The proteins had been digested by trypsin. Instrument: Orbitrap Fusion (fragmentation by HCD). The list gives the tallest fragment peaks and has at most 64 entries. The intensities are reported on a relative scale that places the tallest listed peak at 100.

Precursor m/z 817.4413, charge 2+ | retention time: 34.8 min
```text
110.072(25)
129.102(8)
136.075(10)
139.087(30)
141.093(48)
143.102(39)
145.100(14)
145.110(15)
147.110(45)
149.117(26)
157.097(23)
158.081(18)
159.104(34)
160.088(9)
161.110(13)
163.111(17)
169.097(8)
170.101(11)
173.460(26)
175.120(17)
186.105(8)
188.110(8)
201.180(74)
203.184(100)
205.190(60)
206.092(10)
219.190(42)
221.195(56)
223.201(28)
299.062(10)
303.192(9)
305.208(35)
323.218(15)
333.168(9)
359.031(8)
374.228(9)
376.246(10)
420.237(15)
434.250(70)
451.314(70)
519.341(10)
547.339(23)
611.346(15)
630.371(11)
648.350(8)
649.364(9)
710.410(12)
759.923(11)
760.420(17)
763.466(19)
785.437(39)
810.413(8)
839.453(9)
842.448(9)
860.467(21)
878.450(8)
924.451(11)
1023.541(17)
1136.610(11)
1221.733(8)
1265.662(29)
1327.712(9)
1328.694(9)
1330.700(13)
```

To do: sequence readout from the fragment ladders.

Precursor neutral mass is 1632.868 Da (m/z 817.4413, charge state 2+).

y series, C-terminal residue first, counted from water plus a proton (19.018):
y1 451.314: +432.296 = K(+304.21)
y2 611.346: +160.032 = C(+57.02)
y3 710.410: +99.064 = V
y4 839.453: +129.043 = E
From the last y ion to the whole peptide (MH+): 794.42 = a gap that this step does not resolve

b series from the N-terminal end, starting value H+ (1.007):
b1 434.250: +433.243 = E with the terminal +304.21
b2 547.339: +113.089 = L/I
b(n) 924.451: +377.112 = a gap that this step does not resolve
Gap from the last b ion to MH+ - H2O: 691.41 = a gap that this step does not resolve

Between the cleavages of b 547.339 and y 839.453, by the precursor mass: 248.09 = perhaps M(+15.99) + T (order unknown)

That gives [+304.2054]-EL[248.09]EVC[+57.0215]K[+304.2054]; these steps do not settle the rest. L = Leu or Ile.

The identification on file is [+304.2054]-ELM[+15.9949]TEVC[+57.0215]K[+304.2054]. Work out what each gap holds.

- M[+15.9949]T: calculated 248.083, observed 248.09
Peptide mass: 1632.868 Da (calculated).

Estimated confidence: confident, 98%
Assigned peaks: tag ion (305.21); y4^2 (420.24); b1 (434.25); y1 (451.31); a2 (519.34); b2 (547.34); y2 (611.35); b3-CH4SO (630.37); y3 (710.41); precursor-CH4SO^2 (785.44); y4 (839.45); b5 (924.45); b6 (1023.54)